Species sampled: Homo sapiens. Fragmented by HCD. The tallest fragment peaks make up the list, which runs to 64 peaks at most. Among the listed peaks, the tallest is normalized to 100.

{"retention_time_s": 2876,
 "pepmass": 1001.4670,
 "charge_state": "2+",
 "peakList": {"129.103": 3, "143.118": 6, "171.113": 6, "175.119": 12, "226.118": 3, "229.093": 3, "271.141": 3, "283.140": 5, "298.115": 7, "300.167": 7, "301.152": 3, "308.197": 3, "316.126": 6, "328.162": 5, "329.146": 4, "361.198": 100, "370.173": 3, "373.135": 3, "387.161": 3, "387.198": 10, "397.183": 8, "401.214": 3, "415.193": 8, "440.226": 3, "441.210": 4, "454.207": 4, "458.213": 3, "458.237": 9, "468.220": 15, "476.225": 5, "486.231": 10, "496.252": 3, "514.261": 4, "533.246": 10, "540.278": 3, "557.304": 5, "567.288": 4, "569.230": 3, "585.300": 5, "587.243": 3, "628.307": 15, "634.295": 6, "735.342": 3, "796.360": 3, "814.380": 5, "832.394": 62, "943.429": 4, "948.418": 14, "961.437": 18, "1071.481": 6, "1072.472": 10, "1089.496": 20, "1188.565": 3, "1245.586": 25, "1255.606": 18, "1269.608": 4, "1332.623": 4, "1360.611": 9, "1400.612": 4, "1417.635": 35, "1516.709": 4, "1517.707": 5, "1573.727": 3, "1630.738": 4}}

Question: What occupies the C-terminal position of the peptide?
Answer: R, arginine.

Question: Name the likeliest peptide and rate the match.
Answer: VASGGGGVGDGVQEPTTGN(deam)WR
Estimated probability: 99%
Close rivals: n/a

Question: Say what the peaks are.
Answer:
143.118 a2
171.113 b2
175.119 y1
229.093 internal-GGGG
271.141 internal-GGGV
329.146 internal-GVGD
361.198 y2
458.213 y3-18
458.237 a7
468.220 b7-18
476.225 y3
486.231 b7
533.246 y4
557.304 a8
567.288 b8-18
585.300 b8
634.295 y5
735.342 y6
796.360 b11-18
832.394 y7
943.429 y8-18
961.437 y8
1071.481 y9-18
1072.472 y9-17
1089.496 y9
1188.565 y10
1245.586 y11
1360.611 y12
1400.612 y13-17
1417.635 y13
1516.709 y14
1517.707 y14 M+1
1573.727 y15
1630.738 y16

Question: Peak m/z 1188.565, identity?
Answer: The peak at m/z 1188.565 is the ion y10, which here means the last 10 residues (VQEPTTGNWR), charge 1+.

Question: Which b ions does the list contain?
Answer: b2, b7 and b8.

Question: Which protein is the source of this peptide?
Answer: Dynamin-1-like protein (DNM1L, O00429), residues 570 to 590.